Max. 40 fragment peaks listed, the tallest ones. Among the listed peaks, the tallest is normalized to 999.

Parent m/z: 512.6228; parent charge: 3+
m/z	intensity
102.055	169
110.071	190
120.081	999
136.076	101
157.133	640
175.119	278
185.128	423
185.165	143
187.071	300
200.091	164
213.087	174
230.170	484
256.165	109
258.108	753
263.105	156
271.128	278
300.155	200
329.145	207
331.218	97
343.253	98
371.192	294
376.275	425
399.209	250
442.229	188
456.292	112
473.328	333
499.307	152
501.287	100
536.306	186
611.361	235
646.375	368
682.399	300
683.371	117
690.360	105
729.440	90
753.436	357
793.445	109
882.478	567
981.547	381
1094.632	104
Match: IADAALVEAAVLSHR 99%
Chemical formula: C67H114N20O21
Mass error: -0.1 ppm
Share of listed intensity explained: 55%
Backbone bonds with an ion: 11 of 14
Precursor neutral mass: 1534.847 Da
Order taken from the database: I1-A2, V11-L12, S13-H14
Fragment assignments: imm E 102.055, imm H 110.071, a2 157.133, y1 175.119, b2 185.128, internal AD 187.071, internal AAL 256.165, internal ADA 258.108, b3 300.155, internal ADAA 329.145, b4 371.192, y3 399.209, b5 442.229, y5 611.361, y6 682.399, y7 753.436, y8 882.478, y9 981.547, y10 1094.632

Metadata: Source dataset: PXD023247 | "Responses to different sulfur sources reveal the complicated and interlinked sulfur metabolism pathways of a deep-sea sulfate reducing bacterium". Derived from Oceanidesulfovibrio marinus. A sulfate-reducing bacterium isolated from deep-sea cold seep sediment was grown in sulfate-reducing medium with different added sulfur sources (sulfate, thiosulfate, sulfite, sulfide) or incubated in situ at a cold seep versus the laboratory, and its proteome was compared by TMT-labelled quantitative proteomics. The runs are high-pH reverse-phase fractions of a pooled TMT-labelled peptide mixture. Recorded for this sample: run type: fraction series; strain: CS1; material: cells. Digestion protease: trypsin. Mass spectrometer: Q Exactive Plus. Fragmentation method: HCD.